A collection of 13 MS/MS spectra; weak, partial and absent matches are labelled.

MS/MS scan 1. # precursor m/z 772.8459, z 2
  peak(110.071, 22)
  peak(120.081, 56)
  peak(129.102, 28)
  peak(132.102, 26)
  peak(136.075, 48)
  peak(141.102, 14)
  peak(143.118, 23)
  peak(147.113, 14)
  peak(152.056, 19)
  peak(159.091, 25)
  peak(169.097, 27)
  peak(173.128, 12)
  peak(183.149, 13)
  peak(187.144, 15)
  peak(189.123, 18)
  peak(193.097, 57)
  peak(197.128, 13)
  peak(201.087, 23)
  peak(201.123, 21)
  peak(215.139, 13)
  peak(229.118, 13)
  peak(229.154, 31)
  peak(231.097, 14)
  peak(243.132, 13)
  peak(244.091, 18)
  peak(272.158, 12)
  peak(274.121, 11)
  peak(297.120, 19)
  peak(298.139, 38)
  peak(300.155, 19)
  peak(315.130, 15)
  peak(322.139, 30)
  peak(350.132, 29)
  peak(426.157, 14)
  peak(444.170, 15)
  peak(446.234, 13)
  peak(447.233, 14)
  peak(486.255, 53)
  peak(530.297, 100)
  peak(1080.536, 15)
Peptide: ENAEVSWDQPAEGL
Confidence: fairly high, 90%
Ions assigned:
y5 486.255
int(PAE) 298.139
y1 132.102
Imm-W 159.091
y3-H2O 300.155
b3-H2O 297.120
b2 244.091
y2 189.123
b4 444.170
b3 315.130
b4-H2O 426.157

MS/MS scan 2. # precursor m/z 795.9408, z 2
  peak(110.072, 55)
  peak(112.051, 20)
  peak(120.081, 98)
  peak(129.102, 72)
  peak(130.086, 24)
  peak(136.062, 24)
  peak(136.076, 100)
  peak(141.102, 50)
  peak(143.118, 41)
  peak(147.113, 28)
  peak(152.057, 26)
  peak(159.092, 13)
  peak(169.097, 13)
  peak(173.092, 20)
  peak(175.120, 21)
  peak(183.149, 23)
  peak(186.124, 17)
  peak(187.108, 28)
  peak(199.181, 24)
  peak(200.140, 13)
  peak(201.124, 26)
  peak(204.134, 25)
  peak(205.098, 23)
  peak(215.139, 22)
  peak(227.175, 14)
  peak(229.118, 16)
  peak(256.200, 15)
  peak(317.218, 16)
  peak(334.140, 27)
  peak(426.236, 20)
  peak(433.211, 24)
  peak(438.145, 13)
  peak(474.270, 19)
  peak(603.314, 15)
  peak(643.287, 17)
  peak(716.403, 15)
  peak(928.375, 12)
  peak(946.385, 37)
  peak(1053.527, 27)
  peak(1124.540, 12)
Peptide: no confident match

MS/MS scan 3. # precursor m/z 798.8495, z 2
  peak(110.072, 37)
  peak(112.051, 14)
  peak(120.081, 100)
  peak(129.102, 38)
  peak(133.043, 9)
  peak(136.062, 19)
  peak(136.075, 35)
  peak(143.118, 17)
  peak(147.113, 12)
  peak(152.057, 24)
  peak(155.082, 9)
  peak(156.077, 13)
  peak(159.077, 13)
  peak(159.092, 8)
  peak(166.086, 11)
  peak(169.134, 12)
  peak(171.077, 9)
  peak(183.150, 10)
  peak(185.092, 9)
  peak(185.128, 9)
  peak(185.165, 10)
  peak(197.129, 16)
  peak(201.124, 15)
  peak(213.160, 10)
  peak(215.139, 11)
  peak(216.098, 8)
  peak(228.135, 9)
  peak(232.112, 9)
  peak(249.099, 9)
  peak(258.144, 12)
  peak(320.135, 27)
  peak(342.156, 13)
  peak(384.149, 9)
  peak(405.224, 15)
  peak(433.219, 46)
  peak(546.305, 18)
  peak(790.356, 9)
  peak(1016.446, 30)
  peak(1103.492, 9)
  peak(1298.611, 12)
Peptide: TGFSTSPESPYTHW
Confidence: medium, 70%
Ions assigned:
Imm-F 120.081
Imm-H 110.072
Imm-Y 136.075
y8 1016.446
b2 159.077
y2 342.156
y6 790.356
y9 1103.492
Imm-W 159.092

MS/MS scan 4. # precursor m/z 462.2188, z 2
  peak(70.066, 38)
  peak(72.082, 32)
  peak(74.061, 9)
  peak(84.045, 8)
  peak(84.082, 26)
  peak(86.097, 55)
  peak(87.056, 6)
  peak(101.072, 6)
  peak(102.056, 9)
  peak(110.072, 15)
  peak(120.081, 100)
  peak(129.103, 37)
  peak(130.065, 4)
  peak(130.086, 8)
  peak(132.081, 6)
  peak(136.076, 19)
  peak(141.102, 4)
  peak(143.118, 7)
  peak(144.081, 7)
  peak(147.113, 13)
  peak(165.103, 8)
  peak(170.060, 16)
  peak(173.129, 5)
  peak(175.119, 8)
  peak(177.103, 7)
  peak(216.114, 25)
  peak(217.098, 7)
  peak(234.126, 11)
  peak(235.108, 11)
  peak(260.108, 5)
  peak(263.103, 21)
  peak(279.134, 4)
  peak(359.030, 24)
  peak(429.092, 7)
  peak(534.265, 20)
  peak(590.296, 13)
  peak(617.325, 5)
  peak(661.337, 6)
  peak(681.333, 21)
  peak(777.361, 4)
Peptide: FDAPSC[+57.0215]VK
Confidence: medium, 65%
Ions assigned:
Imm-F 120.081
Imm-P 70.066
y1-H2O 129.103
Imm-V 72.082
Imm-K-NH3 84.082
b2 263.103
y1 147.113
y5 590.296
a2 235.108
y1-NH3 130.086
y6 661.337

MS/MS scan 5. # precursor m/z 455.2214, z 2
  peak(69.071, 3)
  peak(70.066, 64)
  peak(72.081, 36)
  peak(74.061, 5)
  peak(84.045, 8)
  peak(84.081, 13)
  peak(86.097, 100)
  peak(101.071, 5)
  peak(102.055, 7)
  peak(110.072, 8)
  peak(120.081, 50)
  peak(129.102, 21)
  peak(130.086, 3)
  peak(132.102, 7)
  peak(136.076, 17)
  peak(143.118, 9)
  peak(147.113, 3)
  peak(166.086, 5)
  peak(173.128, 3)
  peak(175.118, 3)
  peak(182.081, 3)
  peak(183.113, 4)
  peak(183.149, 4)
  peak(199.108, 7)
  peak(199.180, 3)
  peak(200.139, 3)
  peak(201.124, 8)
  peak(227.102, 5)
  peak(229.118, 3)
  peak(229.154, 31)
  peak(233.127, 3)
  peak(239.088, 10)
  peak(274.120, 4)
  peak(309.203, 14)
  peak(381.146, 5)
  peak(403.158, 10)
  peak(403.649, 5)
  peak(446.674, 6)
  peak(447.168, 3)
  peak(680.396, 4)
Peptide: unassigned

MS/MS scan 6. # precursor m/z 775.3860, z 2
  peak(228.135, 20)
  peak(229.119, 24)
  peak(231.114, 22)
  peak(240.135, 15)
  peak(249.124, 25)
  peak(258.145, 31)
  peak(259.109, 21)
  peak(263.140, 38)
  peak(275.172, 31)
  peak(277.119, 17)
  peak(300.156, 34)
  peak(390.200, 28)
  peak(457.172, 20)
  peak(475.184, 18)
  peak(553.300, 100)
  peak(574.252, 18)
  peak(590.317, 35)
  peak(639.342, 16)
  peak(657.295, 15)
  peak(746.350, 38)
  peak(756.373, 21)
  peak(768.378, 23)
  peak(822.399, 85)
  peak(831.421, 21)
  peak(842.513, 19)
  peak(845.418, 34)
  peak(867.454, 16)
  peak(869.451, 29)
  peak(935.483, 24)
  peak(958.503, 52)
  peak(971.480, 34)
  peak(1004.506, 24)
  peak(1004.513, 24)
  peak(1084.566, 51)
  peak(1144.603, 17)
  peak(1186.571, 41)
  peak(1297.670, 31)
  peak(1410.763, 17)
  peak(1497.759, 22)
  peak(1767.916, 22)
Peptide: EFESVLVDAFSHVA
Confidence: fairly high, 90%
Ions assigned:
y9 958.503
y7 746.350
y8 845.418
a2 249.124
b2-H2O 259.109
b4-H2O 475.184
b5-H2O 574.252
b2 277.119
y11 1144.603

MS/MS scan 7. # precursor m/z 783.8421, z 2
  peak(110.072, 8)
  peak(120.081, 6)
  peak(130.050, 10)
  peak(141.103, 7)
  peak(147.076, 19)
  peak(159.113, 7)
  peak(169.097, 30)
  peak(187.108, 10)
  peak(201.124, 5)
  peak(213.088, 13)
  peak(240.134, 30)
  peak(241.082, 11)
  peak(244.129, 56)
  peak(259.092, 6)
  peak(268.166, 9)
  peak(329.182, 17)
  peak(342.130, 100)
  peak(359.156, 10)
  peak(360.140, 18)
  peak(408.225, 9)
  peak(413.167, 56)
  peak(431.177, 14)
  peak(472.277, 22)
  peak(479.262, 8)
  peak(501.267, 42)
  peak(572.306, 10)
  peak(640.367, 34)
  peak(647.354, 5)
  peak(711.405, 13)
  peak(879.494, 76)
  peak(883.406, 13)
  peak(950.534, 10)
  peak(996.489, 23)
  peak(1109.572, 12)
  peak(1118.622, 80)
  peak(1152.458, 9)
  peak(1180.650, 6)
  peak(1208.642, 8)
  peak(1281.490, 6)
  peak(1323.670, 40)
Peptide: VSVESEESYSHWQ
Confidence: medium, 80%
Ions assigned:
b2-H2O 169.097
y1 147.076
b2 187.108
y1-NH3 130.050
b3-H2O 268.166
y9 1152.458
Imm-H 110.072
a2 159.113
y10 1281.490

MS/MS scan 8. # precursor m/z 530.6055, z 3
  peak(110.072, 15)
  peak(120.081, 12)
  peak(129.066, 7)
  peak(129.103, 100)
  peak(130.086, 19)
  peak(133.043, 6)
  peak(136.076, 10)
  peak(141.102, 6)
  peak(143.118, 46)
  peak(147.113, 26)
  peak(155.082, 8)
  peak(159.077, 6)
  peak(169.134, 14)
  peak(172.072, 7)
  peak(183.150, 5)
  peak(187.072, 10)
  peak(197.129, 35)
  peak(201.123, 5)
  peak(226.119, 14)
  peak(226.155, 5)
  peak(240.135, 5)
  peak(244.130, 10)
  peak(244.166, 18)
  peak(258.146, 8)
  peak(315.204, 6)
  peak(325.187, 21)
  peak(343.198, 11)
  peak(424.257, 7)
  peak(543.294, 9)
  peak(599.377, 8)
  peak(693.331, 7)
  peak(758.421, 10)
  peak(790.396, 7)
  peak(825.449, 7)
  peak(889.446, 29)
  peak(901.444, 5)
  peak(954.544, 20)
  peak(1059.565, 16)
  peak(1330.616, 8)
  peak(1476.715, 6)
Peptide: LKEC[+57.0215]C[+57.0215]D[+57.0215]KPLLEK
Confidence: very low, 15%
Other contenders: [+57.0215]-LKEC[+57.0215]C[+57.0215]DKPLLEK, very low, 10%; LKEC[+57.0215]C[+57.0215]DK[+57.0215]PLLEK, very low, 10%
Ions assigned for the first candidate:
y1-H2O 129.103
y1 147.113
y1-NH3 130.086
y8 1059.565
y5 599.377
y10-H2O 1330.616
y2-H2O 258.146
Imm-C(cam) 133.043
y11 1476.715

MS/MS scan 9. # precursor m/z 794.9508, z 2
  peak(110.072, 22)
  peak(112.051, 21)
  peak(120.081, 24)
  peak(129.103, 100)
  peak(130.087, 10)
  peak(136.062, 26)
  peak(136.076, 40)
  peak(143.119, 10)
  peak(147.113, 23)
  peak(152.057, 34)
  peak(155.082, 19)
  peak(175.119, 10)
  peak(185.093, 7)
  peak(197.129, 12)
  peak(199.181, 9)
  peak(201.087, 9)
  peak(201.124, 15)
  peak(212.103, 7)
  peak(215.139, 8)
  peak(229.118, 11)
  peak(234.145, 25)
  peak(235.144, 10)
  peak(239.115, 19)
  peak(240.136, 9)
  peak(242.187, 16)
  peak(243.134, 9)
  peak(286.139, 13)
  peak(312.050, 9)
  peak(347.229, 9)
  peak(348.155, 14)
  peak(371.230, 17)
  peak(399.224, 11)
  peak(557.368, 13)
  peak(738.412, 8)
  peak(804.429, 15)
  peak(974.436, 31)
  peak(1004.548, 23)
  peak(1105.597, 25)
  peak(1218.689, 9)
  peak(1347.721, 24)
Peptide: IKELTSIC[+57.0215]SPIISK
Confidence: high, 99%
Ions assigned:
y1-H2O 129.103
y2 234.145
y10 1105.597
y12 1347.721
y1 147.113
y9 1004.548
b3 371.230
b2 242.187
y7 804.429
y5 557.368
y1-NH3 130.087
y3 347.229
y11 1218.689
y13++ 738.412

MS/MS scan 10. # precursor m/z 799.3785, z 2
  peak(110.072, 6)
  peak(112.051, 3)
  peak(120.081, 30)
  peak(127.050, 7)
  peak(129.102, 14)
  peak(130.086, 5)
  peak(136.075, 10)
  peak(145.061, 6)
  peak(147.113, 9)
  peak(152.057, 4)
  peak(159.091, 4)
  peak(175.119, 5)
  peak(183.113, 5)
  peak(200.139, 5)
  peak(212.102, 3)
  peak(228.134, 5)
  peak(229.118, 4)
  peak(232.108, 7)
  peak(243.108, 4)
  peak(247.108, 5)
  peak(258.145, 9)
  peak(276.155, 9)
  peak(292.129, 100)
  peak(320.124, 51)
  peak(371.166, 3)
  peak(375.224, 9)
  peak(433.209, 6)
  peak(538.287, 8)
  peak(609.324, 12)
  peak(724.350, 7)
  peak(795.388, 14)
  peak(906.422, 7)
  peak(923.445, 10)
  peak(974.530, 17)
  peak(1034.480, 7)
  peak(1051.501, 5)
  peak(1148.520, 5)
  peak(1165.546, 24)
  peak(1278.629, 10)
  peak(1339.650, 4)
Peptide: [+57.0215]-DFINQQADAYVEK
Confidence: low, 60%
Other contenders: D[+57.0215]FINQQADAYVEK, very low, 10%
Ions assigned for the first candidate:
a2 292.129
b2 320.124
Imm-F 120.081
y10 1165.546
y7 795.388
y1-H2O 129.102
y5 609.324
y8 923.445
y11 1278.629
Imm-Y 136.075
y1 147.113
y3 375.224
y2-H2O 258.145
y2 276.155
y4 538.287
y9-NH3 1034.480
y6 724.350
y8-NH3 906.422
b3 433.209
a1 145.061
y1-NH3 130.086
y10-NH3 1148.520
int(IN) 228.134
int(IN-CO) 200.139
y9 1051.501
int(NQ) 243.108
int(VE) 229.118
int(NQQ) 371.166

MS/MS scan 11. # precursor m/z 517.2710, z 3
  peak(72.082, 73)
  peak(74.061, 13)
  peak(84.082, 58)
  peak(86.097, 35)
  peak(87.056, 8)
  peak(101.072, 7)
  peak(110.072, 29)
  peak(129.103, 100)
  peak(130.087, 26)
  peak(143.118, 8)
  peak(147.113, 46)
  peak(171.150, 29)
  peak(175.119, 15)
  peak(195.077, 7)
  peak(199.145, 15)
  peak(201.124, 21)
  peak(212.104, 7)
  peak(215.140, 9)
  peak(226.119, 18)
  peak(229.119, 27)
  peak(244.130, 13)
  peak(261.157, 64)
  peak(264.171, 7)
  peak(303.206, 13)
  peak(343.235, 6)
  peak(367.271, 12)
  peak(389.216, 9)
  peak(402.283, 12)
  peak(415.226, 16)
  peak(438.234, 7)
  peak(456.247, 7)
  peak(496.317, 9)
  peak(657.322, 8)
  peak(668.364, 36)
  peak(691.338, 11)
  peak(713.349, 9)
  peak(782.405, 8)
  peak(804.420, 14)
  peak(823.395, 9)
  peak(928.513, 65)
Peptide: TGKTATNGISSNGVNK picked at isotope +1
Confidence: very low, 20%
Other contenders: KPQSSEQPVVH[+57.0215]EK, very low, 10%; KPQSSEQPVVHE[+57.0215]K, very low, 5%
Ions assigned for the first candidate:
y1-H2O 129.103
Imm-V 72.082
y2 261.157
Imm-K-NH3 84.082
y1 147.113
Imm-L/I 86.097
y1-NH3 130.087
y2-NH3 244.130
y1++ 74.061
b8-H2O 713.349
b7-NH3 657.322
Imm-N 87.056
y9++ 438.234

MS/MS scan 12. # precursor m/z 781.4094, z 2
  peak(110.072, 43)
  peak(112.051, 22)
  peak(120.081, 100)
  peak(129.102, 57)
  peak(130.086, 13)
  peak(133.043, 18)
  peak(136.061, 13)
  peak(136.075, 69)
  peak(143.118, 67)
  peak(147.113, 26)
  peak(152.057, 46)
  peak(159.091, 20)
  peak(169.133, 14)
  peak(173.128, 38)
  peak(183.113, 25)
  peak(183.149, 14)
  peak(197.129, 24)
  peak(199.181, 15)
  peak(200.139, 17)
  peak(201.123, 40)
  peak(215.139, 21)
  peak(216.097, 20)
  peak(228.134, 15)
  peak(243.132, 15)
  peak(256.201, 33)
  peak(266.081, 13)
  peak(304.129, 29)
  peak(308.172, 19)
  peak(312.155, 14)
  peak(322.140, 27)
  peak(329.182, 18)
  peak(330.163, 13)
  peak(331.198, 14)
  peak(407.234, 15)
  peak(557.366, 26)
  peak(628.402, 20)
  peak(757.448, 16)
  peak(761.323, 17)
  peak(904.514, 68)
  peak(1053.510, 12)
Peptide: VTEDNVFEAPTLVK
Confidence: high, 99%
Ions assigned:
Imm-F 120.081
y8 904.514
y1-H2O 129.102
b2 201.123
a2 173.128
y5 557.366
y1 147.113
b2-H2O 183.113
y6 628.402
y7 757.448
b3-H2O 312.155
y1-NH3 130.086
b3 330.163

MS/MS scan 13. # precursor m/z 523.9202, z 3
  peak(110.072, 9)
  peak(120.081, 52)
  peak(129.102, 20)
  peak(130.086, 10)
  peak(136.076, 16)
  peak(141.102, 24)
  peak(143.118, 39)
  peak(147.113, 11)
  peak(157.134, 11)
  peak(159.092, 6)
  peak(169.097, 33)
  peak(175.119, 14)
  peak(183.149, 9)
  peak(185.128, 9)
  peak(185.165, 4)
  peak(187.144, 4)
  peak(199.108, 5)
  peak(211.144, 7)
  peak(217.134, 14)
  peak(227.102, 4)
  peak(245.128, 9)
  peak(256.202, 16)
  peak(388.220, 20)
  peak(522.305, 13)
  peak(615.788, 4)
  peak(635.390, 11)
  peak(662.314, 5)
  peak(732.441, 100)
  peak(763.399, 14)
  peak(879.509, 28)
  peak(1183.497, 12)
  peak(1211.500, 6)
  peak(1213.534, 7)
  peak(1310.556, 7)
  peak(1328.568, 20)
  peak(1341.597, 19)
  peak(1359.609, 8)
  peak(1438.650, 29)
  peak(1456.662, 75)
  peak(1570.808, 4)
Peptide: LPENYEELNALVK plus a calcium ion in place of two protons (+37.947 Da), site not determined
Confidence: low, 40%
Ions assigned:
y12 1456.662
y12-H2O 1438.650
y1-H2O 129.102
y11-H2O 1341.597
Imm-Y 136.076
a10 1183.497
y1 147.113
y1-NH3 130.086
a2 183.149
y11 1359.609
y10-NH3 1213.534
b2 211.144
b10 1211.500
y10++ 615.788

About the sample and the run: Sample origin: Mus musculus. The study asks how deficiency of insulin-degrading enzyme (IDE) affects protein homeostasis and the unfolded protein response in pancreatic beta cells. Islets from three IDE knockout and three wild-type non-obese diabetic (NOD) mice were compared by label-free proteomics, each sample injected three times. Islets (~100 per mouse) lysed in RIPA, ethanol-precipitated, reduced/alkylated (TCEP/CAA), trypsin digested; nanoLC on 50 cm C18 column, 180 min gradient, Q Exactive Plus, top-10 data-dependent HCD, triplicate injections. The digest was prepared with trypsin. Multiply charged fragments may be listed at their singly charged m/z, since the data were charge-deconvoluted.